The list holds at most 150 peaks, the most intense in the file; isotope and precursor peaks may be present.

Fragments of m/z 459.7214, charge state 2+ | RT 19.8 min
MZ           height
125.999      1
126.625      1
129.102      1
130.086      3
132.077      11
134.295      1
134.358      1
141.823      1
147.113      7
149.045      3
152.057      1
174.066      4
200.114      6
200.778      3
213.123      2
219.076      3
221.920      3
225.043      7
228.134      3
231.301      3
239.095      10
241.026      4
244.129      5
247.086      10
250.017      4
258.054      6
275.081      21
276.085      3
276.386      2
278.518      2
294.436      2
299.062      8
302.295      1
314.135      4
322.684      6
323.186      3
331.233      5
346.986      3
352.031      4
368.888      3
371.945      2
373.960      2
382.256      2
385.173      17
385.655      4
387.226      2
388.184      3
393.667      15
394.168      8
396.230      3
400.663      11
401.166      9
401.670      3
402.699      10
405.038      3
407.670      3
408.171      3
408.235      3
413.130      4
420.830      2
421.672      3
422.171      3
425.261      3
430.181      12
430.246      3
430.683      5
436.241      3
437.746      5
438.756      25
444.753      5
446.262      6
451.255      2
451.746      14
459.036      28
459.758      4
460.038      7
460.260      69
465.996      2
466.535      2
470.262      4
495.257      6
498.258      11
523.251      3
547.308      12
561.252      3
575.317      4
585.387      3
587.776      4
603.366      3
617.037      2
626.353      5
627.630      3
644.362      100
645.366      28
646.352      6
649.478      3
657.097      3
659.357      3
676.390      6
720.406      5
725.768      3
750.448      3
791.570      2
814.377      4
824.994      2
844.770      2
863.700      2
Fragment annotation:
mz,ion
147.11,y1 +K
331.23,y3 +AI
446.26,y4 +D
547.31,y5 +T
644.36,y6 +P
322.68,y6++
402.70,y7++ +C[+57.0215]
275.08,b2 +NC[+57.0215]
129.10,y1-H2O
130.09,y1-NH3
626.35,y6-H2O
258.05,b2-NH3
247.09,a2
314.14,PTD internal
385.17,PTDA internal
498.26,PTDAI internal
276.09,b2 iso1
323.19,y6++ iso1
645.37,y6 iso1
Peptide: NC[+57.0215]PTDAIK
Match confidence: confident, 99%
Mods: carbamidomethylation on C2
Chemical formula: C37H63N11O14S
Mass error: +0.6 ppm
Share of listed intensity explained: 36%
Backbone bonds with an ion: 6 of 7
Organism: Dehalococcoides mccartyi
Neutral mass: 917.428 Da

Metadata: Sample species: Dehalococcoides mccartyi CBDB1. Sample conditions: strain: CBDB1; material: cells; medium: carbonate-buffered synthetic medium with acetate, hydrogen and 1,2,3-trichlorobenzene. The sample was digested using trypsin.